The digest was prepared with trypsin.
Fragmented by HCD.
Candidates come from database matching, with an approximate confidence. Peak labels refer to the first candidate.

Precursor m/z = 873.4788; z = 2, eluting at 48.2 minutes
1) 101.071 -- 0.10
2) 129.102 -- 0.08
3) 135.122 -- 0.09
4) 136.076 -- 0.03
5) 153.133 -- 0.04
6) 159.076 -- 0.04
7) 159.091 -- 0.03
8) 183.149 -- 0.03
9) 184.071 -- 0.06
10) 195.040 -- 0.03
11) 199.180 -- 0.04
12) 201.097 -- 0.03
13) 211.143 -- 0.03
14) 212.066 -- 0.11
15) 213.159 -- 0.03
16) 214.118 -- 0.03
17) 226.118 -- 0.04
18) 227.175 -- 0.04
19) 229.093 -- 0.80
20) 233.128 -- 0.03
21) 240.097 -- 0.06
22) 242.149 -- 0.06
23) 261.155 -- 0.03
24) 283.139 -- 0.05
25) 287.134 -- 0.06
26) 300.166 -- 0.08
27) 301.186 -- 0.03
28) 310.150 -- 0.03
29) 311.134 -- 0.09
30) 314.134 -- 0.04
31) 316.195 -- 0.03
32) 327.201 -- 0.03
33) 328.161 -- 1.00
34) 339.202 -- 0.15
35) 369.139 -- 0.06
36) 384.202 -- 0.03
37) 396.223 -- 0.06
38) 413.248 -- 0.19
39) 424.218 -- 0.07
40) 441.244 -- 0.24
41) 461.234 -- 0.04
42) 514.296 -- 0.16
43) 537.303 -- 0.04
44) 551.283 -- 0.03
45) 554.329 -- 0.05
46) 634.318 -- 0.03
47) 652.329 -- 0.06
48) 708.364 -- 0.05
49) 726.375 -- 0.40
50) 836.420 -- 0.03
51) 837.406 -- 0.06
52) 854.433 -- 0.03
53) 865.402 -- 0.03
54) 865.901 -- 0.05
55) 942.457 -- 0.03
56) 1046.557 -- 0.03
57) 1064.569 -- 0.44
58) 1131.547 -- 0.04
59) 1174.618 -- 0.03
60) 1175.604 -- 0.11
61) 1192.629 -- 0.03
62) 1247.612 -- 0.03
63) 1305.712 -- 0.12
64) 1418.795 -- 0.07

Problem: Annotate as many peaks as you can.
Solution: 153.133 (y1), 316.195 (y2), 413.248 (y3), 514.296 (y4), 726.375 (y6), 854.433 (y7), 1064.569 (y9), 1192.629 (y10), 1305.712 (y11), 1418.795 (y12), 229.093 (b2), 328.161 (b3), 441.244 (b4), 554.329 (b5), 135.122 (y1-H2O), 396.223 (y3-NH3), 708.364 (y6-H2O), 836.420 (y7-H2O), 837.406 (y7-NH3), 1046.557 (y9-H2O), 1174.618 (y10-H2O), 1175.604 (y10-NH3), 212.066 (b2-NH3), 310.150 (b3-H2O), 311.134 (b3-NH3), 424.218 (b4-NH3), 537.303 (b5-NH3), 201.097 (a2), 300.166 (a3), 183.149 (int(PL-CO)), 199.180 (int(IL-CO)), 211.143 (int(PL)), 213.159 (int(VI)), 214.118 (int(NV)), 226.118 (int(QP)), 227.175 (int(IL)), 242.149 (int(LQ)), 314.134 (int(PDT)), 327.201 (int(NVI)), 339.202 (int(LQP)), 551.283 (int(PLQPD)), 652.329 (int(PLQPDT)), 101.071 (imm(Q)), 136.076 (imm(Y))

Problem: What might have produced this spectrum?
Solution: NNVILQPLQPDTPYK(+6) (confidence 99%)

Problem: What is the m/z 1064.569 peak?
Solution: The signal at m/z 1064.569 corresponds to y9, namely the last 9 residues (PLQPDTPYK), charge 1+.

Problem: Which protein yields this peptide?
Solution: Collagen alpha-1(XII) chain (Col12a1, Q60847), residues 2080 to 2094.